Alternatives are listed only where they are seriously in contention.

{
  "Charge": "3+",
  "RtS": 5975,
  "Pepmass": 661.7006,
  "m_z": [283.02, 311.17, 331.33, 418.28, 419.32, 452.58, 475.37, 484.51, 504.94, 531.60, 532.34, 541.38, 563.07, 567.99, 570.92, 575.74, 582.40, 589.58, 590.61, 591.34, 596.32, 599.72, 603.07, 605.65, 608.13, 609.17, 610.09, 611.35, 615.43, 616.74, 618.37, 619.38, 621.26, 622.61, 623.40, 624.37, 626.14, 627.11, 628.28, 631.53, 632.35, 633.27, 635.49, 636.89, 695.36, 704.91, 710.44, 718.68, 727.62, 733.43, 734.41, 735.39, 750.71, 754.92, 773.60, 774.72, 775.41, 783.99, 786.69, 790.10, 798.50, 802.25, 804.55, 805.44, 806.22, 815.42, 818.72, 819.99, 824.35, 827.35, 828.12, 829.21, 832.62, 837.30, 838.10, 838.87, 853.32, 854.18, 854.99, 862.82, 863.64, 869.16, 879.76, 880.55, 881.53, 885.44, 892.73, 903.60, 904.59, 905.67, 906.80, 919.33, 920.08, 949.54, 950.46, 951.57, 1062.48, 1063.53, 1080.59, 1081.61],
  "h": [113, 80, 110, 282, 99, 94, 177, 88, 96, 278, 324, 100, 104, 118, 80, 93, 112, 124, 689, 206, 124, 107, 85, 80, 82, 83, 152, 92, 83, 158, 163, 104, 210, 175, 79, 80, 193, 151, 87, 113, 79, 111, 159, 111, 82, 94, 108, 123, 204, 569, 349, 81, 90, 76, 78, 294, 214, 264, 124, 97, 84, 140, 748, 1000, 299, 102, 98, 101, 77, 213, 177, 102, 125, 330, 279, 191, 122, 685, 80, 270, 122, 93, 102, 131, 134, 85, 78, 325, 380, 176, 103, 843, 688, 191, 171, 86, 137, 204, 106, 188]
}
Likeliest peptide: YFATGVAGLSIVADSLSAIK (0.99)
Chemical formula: C91H147N21O28 | Cleavages seen: 12 of 19
Assigned peaks: 311.17 = b2, 331.33 = y3, 418.28 = y4, 419.32 = y4 isotope, 484.51 = b10++, 590.61 = b12++, 609.17 = y12++, 618.37 = y6, 626.14 = b13++, 710.44 = b7, 733.43 = y7, 734.41 = y7 isotope, 804.55 = y8, 837.30 = y18++, 880.55 = b9, 903.60 = y9, 919.33 = b19++, 1080.59 = b11

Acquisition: Sample details: organism: Mus musculus gut microbiota; material: stool; treatment: 15N-labelled diet; mixture: labelled sample plus unlabelled day 0 reference. Enzyme: trypsin. Instrument and fragmentation method: LTQ Orbitrap Elite, CID. Expect fragment mass errors of up to 0.5 m/z.